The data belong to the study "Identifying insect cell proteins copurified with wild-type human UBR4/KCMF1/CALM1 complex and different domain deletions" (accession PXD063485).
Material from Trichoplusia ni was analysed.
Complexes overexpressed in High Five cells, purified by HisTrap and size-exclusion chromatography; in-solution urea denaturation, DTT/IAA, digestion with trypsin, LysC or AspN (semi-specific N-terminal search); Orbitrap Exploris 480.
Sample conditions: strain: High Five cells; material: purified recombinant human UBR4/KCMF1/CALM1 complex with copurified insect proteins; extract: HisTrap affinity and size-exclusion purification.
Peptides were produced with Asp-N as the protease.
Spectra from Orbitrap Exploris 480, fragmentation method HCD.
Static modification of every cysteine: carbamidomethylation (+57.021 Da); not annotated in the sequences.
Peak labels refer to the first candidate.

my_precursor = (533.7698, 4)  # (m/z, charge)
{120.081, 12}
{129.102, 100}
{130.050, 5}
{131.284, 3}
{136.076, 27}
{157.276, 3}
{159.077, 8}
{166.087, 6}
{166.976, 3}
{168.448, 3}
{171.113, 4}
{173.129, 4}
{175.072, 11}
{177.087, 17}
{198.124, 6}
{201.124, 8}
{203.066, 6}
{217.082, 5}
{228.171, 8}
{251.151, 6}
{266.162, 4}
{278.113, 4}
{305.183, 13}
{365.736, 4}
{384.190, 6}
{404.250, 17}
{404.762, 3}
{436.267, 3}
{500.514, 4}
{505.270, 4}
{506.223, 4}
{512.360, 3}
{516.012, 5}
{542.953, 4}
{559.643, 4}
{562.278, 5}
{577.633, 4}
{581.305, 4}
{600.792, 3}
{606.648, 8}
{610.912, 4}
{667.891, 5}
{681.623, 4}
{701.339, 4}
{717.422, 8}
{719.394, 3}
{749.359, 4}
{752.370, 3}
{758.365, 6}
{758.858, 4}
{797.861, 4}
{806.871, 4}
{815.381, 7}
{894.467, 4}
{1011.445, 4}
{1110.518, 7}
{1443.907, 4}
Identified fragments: 177.087 = y2; 305.183 = y3; 404.250 = y4; 894.467 = y8; 203.066 = b2; 581.305 = b5; 384.190 = b7(2+); 1011.445 = b9; 506.223 = b9(2+); 1110.518 = b10; 701.339 = b12(2+); 758.365 = b13(2+); 815.381 = b14(2+); 159.077 = y2-H2O; 749.359 = b7-H2O; 806.871 = b14-NH3(2+); 175.072 = a2; 136.076 = imm Y
Peptide candidates:
#1 DSLHKADDEVKYNNVVKSA - 99%
Modified residues: none
Formula: C91H146N26O33
Intensity explained: 36%
Cleavages seen: 12 of 18
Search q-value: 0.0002
Protein's organism: Trichoplusia ni